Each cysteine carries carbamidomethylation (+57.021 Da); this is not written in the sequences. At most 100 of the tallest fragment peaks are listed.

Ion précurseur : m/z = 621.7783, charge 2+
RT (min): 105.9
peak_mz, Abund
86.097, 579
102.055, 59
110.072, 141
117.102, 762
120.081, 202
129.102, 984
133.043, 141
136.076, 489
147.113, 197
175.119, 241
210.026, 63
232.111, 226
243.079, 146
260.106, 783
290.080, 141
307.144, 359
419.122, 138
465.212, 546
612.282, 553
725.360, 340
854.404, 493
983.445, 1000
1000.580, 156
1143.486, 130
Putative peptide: VCEELFSACK
Reliability: 99%
Lower-ranked matches: -
Formula: C52H83N13O18S2
Theoretical neutral mass: 1241.5420 Da
Mass error: +0.0 ppm
Bonds covered: 8 of 9
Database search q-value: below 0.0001
Taxon: Pseudomonas putida
Neutral mass: 1241.542 Da
Order taken from the database: S7-A8
Marked peaks: 983.445 -> y8, 129.102 -> y1-H2O, 260.106 -> b2, 86.097 -> immonium L/I, 612.282 -> y5, 465.212 -> y4, 854.404 -> y7, 307.144 -> y2, 725.360 -> y6, 232.111 -> a2, 120.081 -> immonium F, 147.113 -> y1, 133.043 -> immonium C(cam), 290.080 -> internal-CE, 419.122 -> internal-CEE, 1143.486 -> y9, 102.055 -> immonium E

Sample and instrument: This sample is of Pseudomonas putida KT2440 origin. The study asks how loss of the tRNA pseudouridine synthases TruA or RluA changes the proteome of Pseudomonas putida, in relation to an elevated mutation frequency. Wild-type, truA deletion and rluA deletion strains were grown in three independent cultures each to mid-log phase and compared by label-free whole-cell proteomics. Conditions of this sample: strain: PaW85 (KT2440 isogenic); material: whole cells; genotype: wild type; medium: M9 glucose + casamino acids; time: mid-log phase. Digest: trypsin. The peptides were measured on LTQ Orbitrap XL.